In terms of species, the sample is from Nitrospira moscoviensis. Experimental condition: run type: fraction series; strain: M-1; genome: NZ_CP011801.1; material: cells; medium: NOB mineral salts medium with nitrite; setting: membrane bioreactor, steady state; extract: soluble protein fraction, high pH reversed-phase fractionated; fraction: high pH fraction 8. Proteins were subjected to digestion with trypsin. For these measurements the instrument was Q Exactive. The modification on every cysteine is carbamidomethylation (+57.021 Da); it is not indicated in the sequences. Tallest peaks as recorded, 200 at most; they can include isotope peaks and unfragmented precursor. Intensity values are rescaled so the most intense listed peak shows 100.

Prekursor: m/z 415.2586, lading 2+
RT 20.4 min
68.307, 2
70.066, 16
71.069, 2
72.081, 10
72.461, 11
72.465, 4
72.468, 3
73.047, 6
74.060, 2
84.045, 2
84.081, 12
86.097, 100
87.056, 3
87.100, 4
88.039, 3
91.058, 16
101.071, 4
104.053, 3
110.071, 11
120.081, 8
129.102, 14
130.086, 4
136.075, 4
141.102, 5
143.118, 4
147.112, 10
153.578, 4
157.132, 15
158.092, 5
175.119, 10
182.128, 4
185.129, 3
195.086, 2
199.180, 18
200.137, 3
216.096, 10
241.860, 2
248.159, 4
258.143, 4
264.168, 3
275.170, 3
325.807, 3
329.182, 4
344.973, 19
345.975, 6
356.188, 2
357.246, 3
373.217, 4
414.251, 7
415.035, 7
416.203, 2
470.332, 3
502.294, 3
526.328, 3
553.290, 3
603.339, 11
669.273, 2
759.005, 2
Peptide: ILTNIQK
Match confidence: 0.90
Modified residues: none | Molecular formula: C37H68N10O11 | Matched intensity: 46% | Bonds covered: 4 of 6 | Protein match: Uncharacterized protein (NITMOv2_3516, A0A0K2GG38) | Order not shown by the fragments: N4-I5
Peak annotations: 147.11 = y1 +K | 275.17 = y2 +Q | 502.29 = y4 +NI | 603.34 = y5 +T | 129.10 = y1-H2O | 130.09 = y1-NH3 | 258.14 = y2-NH3 | 199.18 = a2 | 329.18 = int. LTN | 74.06 = T immonium | 84.05 = Q-NH3 immonium | 84.08 = K-NH3 immonium | 86.10 = L/I immonium | 87.06 = N immonium | 101.07 = Q immonium | 87.10 = L/I immonium isotope